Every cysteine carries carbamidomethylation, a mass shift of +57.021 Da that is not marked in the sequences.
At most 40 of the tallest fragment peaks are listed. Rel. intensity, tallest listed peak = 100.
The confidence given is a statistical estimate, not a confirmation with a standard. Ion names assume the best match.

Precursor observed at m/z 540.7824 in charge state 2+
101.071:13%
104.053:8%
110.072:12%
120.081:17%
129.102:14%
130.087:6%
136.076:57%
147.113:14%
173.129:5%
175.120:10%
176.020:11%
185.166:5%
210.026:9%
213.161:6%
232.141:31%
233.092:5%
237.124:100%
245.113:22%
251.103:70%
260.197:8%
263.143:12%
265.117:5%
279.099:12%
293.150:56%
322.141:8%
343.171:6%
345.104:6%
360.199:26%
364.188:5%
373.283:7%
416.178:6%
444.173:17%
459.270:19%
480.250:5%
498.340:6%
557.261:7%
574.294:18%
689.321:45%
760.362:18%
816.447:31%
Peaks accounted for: 237.124: a2 | 136.076: imm(Y) | 816.447: y7 | 444.173: int. DDNV | 147.113: y1 | 129.102: y1-H2O | 260.197: y2 | 373.283: y3 | 130.087: y1-NH3 | 345.104: int. DDN | 265.117: b2
Match: TYDDNVLIK
Confidence: 98%
Elemental formula: C48H77N11O17 | Calculated mass: 1079.5499 Da | Precursor mass error: +0.3 ppm | Matched intensity: 36% | Backbone bonds with an ion: 4 of 8 | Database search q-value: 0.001 | Measured neutral mass: 1079.550 Da | Stretches of unproven order: T1-Y2, D3-V6

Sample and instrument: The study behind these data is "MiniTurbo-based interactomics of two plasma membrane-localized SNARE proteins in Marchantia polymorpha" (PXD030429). The sample derives from Marchantia polymorpha. The peptides result from digestion with trypsin. Fragmentation by HCD; spectra measured on Q Exactive.